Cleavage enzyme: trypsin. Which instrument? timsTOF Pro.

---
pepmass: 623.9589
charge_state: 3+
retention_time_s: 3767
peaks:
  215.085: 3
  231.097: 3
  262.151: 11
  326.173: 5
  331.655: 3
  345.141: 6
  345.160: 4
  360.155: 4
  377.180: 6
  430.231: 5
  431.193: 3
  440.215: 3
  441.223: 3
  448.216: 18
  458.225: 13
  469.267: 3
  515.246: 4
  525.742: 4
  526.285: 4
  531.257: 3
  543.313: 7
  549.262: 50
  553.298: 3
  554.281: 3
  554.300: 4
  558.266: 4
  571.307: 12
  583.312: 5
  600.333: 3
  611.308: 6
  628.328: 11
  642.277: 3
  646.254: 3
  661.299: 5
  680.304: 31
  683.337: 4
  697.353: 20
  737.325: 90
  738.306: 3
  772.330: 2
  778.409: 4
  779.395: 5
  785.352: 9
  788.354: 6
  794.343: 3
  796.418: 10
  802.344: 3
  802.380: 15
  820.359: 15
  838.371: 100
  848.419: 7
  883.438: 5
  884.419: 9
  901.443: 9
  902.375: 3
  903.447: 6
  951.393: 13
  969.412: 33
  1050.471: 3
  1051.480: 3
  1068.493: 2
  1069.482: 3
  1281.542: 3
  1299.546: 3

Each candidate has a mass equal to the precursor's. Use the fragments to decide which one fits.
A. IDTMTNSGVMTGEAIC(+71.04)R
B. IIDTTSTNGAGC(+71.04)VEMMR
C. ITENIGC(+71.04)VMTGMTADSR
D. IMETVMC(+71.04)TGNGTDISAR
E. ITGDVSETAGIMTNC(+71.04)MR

ITENIGC(+71.04)VMTGMTADSR (C). Tally of matched b and y ions: 2 for A, 1 for B, 15 for C, 0 for D and 0 for E.

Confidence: confident
Fragment assignments:
mz,ion
262.151,y2
377.180,y3
448.216,y4
549.262,y5
680.304,y6
737.325,y7
838.371,y8
969.412,y9
1068.493,y10
1299.546,y12
458.225,b4
571.307,b5
628.328,b6
802.380,b7
901.443,b8
360.155,y3-NH3
431.193,y4-NH3
531.257,y5-H2O
331.655,y6-H2O++
820.359,y8-H2O
951.393,y9-H2O
1050.471,y10-H2O
525.742,y10-H2O++
1281.542,y12-H2O
326.173,b3-H2O
440.215,b4-H2O
553.298,b5-H2O
554.281,b5-NH3
611.308,b6-NH3
785.352,b7-NH3
883.438,b8-H2O
884.419,b8-NH3
430.231,a4
543.313,a5
600.333,a6
231.097,internal-TE
345.141,internal-TEN
345.160,internal-IGC(+71.04)
1051.480,y10-H2O M+1